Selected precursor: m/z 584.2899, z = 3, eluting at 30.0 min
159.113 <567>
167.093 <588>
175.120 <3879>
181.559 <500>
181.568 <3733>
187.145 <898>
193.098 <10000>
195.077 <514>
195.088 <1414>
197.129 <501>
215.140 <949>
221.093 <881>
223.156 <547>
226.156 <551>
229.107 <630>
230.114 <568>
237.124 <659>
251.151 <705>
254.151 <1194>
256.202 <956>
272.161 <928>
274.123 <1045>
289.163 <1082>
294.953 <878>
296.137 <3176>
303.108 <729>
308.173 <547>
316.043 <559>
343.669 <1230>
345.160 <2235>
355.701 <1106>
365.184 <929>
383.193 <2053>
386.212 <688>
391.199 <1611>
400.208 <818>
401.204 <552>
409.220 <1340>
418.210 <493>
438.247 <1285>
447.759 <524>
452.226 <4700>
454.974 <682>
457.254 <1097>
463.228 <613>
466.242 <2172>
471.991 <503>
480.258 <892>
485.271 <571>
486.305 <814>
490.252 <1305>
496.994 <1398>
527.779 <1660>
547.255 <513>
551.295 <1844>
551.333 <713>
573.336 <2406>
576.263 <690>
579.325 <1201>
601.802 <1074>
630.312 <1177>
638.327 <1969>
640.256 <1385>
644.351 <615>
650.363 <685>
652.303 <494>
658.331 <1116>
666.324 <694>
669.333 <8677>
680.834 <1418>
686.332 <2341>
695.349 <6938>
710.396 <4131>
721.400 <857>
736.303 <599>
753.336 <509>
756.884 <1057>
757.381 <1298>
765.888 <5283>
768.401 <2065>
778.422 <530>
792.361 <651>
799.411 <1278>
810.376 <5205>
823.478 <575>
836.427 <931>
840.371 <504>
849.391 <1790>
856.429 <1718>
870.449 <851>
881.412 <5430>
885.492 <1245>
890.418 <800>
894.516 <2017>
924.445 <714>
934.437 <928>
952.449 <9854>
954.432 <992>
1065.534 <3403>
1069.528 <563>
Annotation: a2 = 193.098; y9 = 952.449; y6 = 695.349; y8 = 881.412; y14(2+) = 765.888; y7 = 810.376; y3 = 452.226; y1 = 175.120; y10 = 1065.534; int TGH = 296.137; b6 = 686.332; int K(ac)TGH = 466.242; y5 = 638.327; y4 = 551.295; b3 = 391.199; y13(2+) = 680.834; int GH = 195.088; int TGHI = 409.220; y14-NH3(2+) = 757.381; b7 = 799.411; b6(2+) = 343.669; int K(ac)T-H2O = 254.151; y12(2+) = 630.312; a6 = 658.331; y2 = 289.163; y11(2+) = 601.802; y14-H2O(2+) = 756.884; int K(ac)T = 272.161; y9-H2O = 934.437; b2 = 221.093; b8 = 870.449; b7(2+) = 400.208; int HI = 251.151; y7-H2O = 792.361; int GH-CO = 167.093; int GHI = 308.173; int HI-CO = 223.156
Possible sequences:
  GYK(ac)TGHIAADGSVYNR: 99%
Modified residues: acetylation on K3 | Chemical formula: C76H115N23O25 | Explained intensity: 55% | Cleavages seen: 14 of 15 | Organism: Saccharomyces cerevisiae | Neutral mass: 1749.848 Da | Order not fixed by the main ion series: G1-Y2

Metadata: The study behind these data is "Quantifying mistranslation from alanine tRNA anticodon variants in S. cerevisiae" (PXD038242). Sample origin: Saccharomyces cerevisiae. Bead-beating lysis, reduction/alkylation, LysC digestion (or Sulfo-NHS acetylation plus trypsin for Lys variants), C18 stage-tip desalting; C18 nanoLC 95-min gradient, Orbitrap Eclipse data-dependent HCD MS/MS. Sample conditions: material: cells; medium: medium lacking leucine and uracil. Proteins were subjected to digestion with trypsin. MS2 spectra: HCD, acquired on Orbitrap Eclipse.